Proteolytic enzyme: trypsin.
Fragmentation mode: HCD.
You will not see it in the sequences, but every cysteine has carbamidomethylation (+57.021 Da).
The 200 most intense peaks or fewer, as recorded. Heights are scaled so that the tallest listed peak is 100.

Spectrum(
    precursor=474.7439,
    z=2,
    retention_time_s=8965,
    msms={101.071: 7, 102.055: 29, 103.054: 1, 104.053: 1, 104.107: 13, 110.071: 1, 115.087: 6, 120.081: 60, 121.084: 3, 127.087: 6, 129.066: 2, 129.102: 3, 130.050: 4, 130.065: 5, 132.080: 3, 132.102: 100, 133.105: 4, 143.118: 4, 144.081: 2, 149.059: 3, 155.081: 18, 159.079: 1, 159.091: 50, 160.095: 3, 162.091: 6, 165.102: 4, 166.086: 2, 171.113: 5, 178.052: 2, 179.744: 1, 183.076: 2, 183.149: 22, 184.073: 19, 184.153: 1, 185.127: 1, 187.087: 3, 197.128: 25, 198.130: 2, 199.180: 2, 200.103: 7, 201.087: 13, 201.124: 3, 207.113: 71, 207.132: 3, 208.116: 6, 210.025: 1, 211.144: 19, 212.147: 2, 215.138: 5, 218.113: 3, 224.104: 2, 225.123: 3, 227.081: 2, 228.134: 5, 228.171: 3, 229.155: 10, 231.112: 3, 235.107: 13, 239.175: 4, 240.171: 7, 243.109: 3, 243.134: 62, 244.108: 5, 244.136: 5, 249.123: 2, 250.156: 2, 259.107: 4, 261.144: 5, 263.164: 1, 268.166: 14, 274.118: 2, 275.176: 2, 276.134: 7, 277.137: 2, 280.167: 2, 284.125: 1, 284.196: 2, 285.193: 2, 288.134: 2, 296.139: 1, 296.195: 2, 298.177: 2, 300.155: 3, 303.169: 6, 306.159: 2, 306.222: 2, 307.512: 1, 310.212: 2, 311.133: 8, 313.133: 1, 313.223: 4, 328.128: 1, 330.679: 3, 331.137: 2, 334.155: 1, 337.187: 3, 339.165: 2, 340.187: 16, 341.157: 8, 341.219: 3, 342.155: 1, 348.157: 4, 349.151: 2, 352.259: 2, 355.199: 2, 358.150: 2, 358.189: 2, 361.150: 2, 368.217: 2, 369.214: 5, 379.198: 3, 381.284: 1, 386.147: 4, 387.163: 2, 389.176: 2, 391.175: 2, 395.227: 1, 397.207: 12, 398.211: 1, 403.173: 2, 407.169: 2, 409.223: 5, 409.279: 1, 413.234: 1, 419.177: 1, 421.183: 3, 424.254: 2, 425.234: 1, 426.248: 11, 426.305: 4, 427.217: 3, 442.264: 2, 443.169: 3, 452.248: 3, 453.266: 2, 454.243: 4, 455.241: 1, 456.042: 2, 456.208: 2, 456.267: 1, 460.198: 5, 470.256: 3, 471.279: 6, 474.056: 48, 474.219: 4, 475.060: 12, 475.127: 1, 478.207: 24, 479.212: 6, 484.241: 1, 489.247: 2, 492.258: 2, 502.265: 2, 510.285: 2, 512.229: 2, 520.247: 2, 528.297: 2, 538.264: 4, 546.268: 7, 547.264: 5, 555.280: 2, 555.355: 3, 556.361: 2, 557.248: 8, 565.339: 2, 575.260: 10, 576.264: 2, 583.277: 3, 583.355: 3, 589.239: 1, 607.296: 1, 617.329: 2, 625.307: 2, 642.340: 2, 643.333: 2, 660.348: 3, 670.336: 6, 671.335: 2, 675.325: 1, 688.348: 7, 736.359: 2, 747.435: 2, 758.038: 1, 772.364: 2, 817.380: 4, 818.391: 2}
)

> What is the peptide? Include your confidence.
1) SFWGPLEL [95%]

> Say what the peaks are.
immonium E: 102.055
immonium F: 120.081
immonium F M+1: 121.084
int GP-CO: 127.087
y1: 132.102
y1 M+1: 133.105
int GP: 155.081
immonium W: 159.091
immonium W M+1: 160.095
int PL-CO: 183.149
int PL-CO M+1: 184.153
a2: 207.113
a2 M+1: 208.116
int PL: 211.144
int PL M+1: 212.147
b2: 235.107
y2-H2O: 243.134
int WG: 244.108
y2-H2O M+1: 244.136
y2: 261.144
int GPL: 268.166
int FW-CO: 306.159
int FW: 334.155
int PLE: 340.187
int WGP: 341.157
int FWG: 391.175
int GPLE: 397.207
int GPLE M+1: 398.211
b3-H2O: 403.173
b3: 421.183
y4-H2O: 453.266
int WGPL: 454.243
b4-H2O: 460.198
y4: 471.279
b4: 478.207
b4 M+1: 479.212
y5-H2O: 510.285
y5: 528.297
a5: 547.264
b5-H2O: 557.248
b5: 575.260
b5 M+1: 576.264
a6: 660.348
b6-H2O: 670.336
b6-H2O M+1: 671.335
b6: 688.348
b7: 817.380

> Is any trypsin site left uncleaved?
Count: 0.

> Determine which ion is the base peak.
The ion y1 accounts for m/z 132.102: the last residue (L), charge 1+.

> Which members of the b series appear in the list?
b2, b3, b4, b5, b6 and b7.